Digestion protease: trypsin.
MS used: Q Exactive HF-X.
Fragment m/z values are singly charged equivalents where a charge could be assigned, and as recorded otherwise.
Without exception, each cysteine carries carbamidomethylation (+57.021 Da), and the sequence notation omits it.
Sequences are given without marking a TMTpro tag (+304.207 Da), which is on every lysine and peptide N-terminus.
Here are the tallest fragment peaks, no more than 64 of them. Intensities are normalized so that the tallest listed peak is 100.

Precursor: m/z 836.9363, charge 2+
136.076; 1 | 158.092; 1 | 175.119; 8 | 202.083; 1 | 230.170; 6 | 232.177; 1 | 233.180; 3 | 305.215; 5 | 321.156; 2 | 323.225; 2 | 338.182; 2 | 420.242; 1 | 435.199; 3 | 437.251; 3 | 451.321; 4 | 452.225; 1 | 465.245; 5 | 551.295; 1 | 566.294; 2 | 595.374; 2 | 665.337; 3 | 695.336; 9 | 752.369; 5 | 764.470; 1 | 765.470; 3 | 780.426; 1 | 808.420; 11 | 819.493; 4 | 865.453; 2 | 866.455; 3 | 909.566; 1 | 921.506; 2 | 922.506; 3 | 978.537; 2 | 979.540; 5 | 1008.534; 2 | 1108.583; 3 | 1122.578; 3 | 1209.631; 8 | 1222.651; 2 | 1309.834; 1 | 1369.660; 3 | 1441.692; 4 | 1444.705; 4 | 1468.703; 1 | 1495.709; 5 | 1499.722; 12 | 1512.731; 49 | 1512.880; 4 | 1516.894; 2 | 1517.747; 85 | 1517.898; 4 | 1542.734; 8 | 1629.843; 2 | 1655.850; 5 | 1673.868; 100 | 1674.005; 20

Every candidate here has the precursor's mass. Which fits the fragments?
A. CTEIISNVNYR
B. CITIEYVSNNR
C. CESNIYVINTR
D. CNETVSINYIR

A; CTEIISNVNYR.

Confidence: very strong
Annotated peaks: 175.119 y1, 338.182 y2, 452.225 y3, 551.295 y4, 665.337 y5, 752.369 y6, 865.453 y7, 978.537 y8, 465.245 b1, 566.294 b2, 695.336 b3, 808.420 b4, 921.506 b5, 1008.534 b6, 1122.578 b7, 158.092 y1-NH3, 321.156 y2-NH3, 435.199 y3-NH3, 437.251 a1, 780.426 a4, 136.076 imm Y, 305.215 tag ion